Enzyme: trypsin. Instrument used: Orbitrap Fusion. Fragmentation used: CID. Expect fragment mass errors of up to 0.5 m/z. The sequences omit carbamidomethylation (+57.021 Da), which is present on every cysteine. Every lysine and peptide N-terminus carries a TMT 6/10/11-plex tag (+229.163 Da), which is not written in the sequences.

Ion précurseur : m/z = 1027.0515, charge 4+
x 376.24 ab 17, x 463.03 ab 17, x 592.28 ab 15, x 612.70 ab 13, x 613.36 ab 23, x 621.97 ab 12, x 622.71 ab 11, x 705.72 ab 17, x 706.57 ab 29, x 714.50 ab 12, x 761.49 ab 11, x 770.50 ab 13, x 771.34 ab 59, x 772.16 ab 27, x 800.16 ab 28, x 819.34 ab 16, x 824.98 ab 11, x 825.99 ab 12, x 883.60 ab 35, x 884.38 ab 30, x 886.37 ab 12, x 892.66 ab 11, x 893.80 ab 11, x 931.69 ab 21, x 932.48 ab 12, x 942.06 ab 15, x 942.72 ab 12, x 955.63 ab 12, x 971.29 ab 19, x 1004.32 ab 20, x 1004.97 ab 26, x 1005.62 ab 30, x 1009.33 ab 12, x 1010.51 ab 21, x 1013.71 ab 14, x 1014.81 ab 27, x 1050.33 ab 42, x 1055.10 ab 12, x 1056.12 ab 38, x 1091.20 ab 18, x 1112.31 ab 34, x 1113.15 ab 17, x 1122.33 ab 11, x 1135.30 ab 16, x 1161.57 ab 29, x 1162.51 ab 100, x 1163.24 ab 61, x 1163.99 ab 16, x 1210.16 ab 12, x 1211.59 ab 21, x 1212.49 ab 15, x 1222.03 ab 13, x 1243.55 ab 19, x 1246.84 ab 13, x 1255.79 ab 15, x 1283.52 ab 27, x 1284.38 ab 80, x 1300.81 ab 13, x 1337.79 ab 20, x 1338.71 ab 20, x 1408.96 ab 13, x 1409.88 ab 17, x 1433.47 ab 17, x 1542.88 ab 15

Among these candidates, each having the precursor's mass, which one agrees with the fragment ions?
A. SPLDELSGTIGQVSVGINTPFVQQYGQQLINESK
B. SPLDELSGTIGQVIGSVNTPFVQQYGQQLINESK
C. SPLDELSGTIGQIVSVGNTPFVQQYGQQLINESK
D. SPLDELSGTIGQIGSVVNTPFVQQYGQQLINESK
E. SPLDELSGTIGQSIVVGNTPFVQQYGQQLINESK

Choose D, SPLDELSGTIGQIGSVVNTPFVQQYGQQLINESK. Matched b and y ion counts: 15 for A, 15 for B, 15 for C, 17 for D and 14 for E.

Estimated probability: 0.99
Annotation: 376.24 -> y1; 592.28 -> y3; 706.57 -> y4; 819.34 -> y5; 1055.10 -> y16(2+); 1112.31 -> y17(2+); 1161.57 -> y18(2+); 1211.59 -> y19(2+); 1283.52 -> y21(2+); 771.34 -> b5; 971.29 -> b7; 942.06 -> b17(2+); 1010.51 -> b8-18; 1162.51 -> b21-18(2+); 772.16 -> b5+i